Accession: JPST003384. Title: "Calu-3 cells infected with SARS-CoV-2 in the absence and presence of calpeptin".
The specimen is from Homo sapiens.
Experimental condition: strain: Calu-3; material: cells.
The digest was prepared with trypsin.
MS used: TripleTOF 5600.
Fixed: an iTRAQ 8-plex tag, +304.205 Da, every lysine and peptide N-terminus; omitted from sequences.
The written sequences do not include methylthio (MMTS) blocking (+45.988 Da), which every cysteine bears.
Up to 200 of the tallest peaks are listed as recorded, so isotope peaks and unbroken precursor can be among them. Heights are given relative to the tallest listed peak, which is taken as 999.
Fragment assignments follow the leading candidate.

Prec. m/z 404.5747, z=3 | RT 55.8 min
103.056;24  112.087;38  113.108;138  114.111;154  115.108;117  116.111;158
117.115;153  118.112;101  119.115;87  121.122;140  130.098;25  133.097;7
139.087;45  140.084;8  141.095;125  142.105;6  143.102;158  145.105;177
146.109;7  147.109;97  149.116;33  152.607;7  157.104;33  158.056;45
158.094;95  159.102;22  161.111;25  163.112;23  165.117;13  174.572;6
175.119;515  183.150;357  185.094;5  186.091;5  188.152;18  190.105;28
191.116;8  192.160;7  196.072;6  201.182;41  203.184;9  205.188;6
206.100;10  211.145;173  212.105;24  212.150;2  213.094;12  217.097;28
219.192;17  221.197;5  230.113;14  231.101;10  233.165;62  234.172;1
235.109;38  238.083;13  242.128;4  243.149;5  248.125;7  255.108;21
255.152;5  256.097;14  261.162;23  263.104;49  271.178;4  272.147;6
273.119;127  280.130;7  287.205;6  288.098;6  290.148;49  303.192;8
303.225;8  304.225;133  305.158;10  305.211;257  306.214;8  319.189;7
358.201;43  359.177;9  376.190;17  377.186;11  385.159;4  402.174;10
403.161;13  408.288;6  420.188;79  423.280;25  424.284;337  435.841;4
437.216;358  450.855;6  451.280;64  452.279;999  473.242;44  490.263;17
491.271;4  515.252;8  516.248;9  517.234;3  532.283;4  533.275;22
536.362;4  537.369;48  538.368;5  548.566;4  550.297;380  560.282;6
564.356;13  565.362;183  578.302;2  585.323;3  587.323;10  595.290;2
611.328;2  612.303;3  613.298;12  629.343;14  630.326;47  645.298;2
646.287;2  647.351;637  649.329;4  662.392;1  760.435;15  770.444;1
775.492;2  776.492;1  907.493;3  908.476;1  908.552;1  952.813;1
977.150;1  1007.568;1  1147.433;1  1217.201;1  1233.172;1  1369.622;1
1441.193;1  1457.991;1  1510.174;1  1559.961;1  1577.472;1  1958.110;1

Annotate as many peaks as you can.
| m/z | ion |
|---|---|
| 175.119 | y1 +R |
| 290.148 | y2 +D |
| 437.216 | y3 +F |
| 550.297 | y4 +L |
| 647.351 | y5 +P |
| 760.435 | y6 +L |
| 452.279 | b1 +F |
| 565.362 | b2 +L |
| 775.492 | b4 +PL |
| 158.094 | y1-17 |
| 273.119 | y2-17 |
| 420.188 | y3-17 |
| 532.283 | y4-18 |
| 533.275 | y4-17 |
| 629.343 | y5-18 |
| 630.326 | y5-17 |
| 424.284 | a1 |
| 537.369 | a2 |
| 183.150 | int(LP-28) |
| 211.145 | int(LP) |
| 233.165 | int(LF-28) |
| 235.109 | int(FD-28) |
| 261.162 | int(LF) |
| 263.104 | int(FD) |
| 473.242 | int(PLFD) |
| 112.087 | Imm-R-17 |
| 305.211 | tag ion |
| 113.108 | reporter |
| 114.111 | reporter |
| 115.108 | reporter |
| 116.111 | reporter |
| 117.115 | reporter |
| 118.112 | reporter |
| 119.115 | reporter |
| 121.122 | reporter |
| 212.150 | int(LP) isotope |
| 306.214 | tag ion isotope |
| 538.368 | a2 isotope |
| 776.492 | b4 isotope |

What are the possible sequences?
FLPLFDR, secure, 99%

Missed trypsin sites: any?
Missed cleavages: none.

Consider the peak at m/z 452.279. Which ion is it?
m/z 452.279 corresponds to b1, i.e. the first residue (F), charge 1+.